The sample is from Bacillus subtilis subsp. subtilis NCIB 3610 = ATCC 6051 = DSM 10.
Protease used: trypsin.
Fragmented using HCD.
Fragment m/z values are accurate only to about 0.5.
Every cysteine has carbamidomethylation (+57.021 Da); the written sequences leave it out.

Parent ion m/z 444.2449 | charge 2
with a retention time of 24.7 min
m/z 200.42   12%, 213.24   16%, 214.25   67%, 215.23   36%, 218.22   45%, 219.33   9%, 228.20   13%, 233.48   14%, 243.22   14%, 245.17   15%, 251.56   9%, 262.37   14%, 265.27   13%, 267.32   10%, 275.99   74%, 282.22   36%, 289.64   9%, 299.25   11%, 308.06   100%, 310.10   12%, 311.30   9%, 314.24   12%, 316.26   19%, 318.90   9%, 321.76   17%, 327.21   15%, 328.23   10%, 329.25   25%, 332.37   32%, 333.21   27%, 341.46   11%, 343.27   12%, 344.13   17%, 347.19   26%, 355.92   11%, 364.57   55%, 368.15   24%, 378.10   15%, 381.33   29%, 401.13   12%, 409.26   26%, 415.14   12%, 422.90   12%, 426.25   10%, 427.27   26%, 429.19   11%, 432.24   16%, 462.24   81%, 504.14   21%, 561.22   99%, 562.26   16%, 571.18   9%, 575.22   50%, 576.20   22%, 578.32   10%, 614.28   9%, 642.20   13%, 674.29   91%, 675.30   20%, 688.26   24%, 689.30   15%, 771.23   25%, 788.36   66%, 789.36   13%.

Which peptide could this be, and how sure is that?
VNIVDEAK
Confidence: 99%
Alternatives: -

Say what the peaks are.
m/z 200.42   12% unknown, 213.24   16% unknown, 214.25   67% b_2, 215.23   36% unknown, 218.22   45% y_2, 219.33   9% unknown, 228.20   13% unknown, 233.48   14% unknown, 243.22   14% unknown, 245.17   15% unknown, 251.56   9% unknown, 262.37   14% unknown, 265.27   13% unknown, 267.32   10% unknown, 275.99   74% unknown, 282.22   36% unknown, 289.64   9% unknown, 299.25   11% a_3, 308.06   100% unknown, 310.10   12% b_3-NH3, 311.30   9% unknown, 314.24   12% unknown, 316.26   19% unknown, 318.90   9% unknown, 321.76   17% unknown, 327.21   15% b_3, 328.23   10% unknown, 329.25   25% unknown, 332.37   32% unknown, 333.21   27% unknown, 341.46   11% unknown, 343.27   12% unknown, 344.13   17% unknown, 347.19   26% y_3, 355.92   11% unknown, 364.57   55% unknown, 368.15   24% unknown, 378.10   15% unknown, 381.33   29% unknown, 401.13   12% unknown, 409.26   26% b_4-NH3, 415.14   12% unknown, 422.90   12% unknown, 426.25   10% b_4, 427.27   26% unknown, 429.19   11% unknown, 432.24   16% unknown, 462.24   81% y_4, 504.14   21% unknown, 561.22   99% y_5, 562.26   16% y_5 M+1, 571.18   9% unknown, 575.22   50% unknown, 576.20   22% unknown, 578.32   10% unknown, 614.28   9% unknown, 642.20   13% unknown, 674.29   91% y_6, 675.30   20% y_6 M+1, 688.26   24% unknown, 689.30   15% unknown, 771.23   25% unknown, 788.36   66% y_7, 789.36   13% y_7 M+1.

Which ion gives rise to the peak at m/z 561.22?
mz=561.22; ion=y_5; description=the last 5 residues (VDEAK), charge 1+

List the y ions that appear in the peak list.
y2, y3, y4, y5, y6 and y7.

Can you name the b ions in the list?
b2, b3 and b4.